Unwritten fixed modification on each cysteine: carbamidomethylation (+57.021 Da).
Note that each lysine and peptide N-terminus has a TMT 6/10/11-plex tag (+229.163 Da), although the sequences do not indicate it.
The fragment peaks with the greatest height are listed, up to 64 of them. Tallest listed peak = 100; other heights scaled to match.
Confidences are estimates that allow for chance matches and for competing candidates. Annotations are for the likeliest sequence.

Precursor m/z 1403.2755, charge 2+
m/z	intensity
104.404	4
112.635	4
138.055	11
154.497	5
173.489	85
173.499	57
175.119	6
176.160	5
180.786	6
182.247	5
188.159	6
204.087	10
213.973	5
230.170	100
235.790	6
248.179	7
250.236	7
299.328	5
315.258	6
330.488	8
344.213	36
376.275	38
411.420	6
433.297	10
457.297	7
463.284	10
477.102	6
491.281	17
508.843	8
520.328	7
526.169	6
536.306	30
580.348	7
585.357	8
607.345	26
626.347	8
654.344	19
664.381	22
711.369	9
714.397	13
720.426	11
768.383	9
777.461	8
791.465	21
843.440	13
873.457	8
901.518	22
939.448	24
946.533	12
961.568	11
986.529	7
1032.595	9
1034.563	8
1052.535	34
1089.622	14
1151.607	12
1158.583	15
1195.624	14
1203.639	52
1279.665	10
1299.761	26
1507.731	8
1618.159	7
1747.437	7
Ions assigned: 230.170 is cleaved tag | 344.213 is b1 | 376.275 is y1 | 463.284 is a2 | 491.281 is b2 | 536.306 is y2 | 607.345 is y3 | 626.347 is a3 | 654.344 is b3 | 711.369 is b4 | 720.426 is y4 | 768.383 is b5 | 791.465 is y5 | 939.448 is b7 | 961.568 is y7 | 1032.595 is y8 | 1052.535 is b8 | 1089.622 is y9 | 1151.607 is b9 | 1279.665 is b11 | 1299.761 is y11
ID: NFYGGNGIVGAQVPLGAGIALACK (confidence 0.99)
Modifications: only the fixed ones | Elemental formula: C121[13C]8H207N31[15N]2O34S | Monoisotopic mass: 2804.5413 Da | Precursor mass error: -1.7 ppm | Intensity explained: 47% | Backbone bonds with an ion: 18 of 23 | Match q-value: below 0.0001

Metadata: Organism: Sus scrofa domesticus. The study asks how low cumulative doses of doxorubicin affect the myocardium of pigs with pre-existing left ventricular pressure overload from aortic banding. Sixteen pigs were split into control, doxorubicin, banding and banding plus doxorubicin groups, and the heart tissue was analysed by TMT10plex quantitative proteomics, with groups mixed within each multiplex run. Conditions of this sample: strain: Large White; material: myocardial tissue. Enzymatic digestion was performed using trypsin. The instrument in this experiment was Orbitrap Fusion; ions were fragmented by HCD.